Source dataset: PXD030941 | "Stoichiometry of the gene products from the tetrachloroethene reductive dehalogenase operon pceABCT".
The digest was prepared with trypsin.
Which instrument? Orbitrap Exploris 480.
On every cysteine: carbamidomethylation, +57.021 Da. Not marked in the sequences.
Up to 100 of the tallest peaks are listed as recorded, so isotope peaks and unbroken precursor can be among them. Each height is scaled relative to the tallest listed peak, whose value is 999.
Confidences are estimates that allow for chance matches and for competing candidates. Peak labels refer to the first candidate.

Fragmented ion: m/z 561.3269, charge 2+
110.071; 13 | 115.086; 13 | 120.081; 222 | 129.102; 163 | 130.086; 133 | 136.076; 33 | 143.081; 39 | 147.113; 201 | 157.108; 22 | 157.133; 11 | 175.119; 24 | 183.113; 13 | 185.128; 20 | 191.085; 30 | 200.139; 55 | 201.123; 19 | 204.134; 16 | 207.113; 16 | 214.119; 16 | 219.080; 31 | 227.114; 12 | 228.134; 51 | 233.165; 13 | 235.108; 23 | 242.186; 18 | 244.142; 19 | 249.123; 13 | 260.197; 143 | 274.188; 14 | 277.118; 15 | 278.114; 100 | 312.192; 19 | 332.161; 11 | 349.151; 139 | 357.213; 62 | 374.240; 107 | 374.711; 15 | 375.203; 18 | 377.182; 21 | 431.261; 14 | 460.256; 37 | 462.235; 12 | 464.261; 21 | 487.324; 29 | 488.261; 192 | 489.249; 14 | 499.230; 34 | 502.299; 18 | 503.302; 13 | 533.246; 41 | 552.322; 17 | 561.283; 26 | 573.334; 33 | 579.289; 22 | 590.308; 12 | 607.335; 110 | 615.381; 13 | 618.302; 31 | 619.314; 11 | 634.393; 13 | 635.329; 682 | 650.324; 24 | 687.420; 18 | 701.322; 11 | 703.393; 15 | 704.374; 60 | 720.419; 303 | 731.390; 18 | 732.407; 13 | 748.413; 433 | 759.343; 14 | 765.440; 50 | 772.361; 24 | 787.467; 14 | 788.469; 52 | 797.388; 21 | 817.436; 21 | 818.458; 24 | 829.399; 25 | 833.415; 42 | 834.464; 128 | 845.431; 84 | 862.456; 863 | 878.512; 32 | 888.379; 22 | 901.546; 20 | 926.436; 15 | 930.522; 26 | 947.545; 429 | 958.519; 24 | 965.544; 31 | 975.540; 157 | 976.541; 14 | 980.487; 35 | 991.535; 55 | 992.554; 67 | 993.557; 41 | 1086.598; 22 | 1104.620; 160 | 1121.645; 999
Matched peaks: y1 = 147.11; y2 = 260.20; y3 = 374.24; y4 = 487.32; y5 = 634.39; y7 = 878.51; y8 = 965.54; b2 = 244.14; b4 = 488.26; b5 = 635.33; b6 = 748.41; b6^2 = 374.71; b7 = 862.46; b8 = 975.54; y1-H2O = 129.10; y1-NH3 = 130.09; y2-H2O = 242.19; y3-NH3 = 357.21; b2-NH3 = 227.11; b5-NH3 = 618.30; b6-NH3 = 731.39; b7-NH3 = 845.43; b8-NH3 = 958.52; a5 = 607.34; a6 = 720.42; a7 = 834.46; a8 = 947.55; prec-H2O^2 = 552.32; prec = 1121.65; int(IN-CO) = 200.14; int(IN) = 228.13; int(SPF) = 332.16; int(FIN) = 375.20; int(PFFINL) = 732.41; F immonium = 120.08; b8 isotope = 976.54
First choice: RSPFFINLK, 0.99
Modifications: none | Monoisotopic mass: 1120.6393 Da | Precursor error: -0.1 ppm | Matched intensity: 76% | Backbone bonds with an ion: 7 of 8
Probable second peptide in the scan: FRDNPEEFADAFAR (3+), giving y1 = 175.12; y4 = 464.26; b4 = 533.25; y5 = 579.29; y6 = 650.32; b6 = 759.34; y7 = 797.39; b7 = 888.38; y8 = 926.44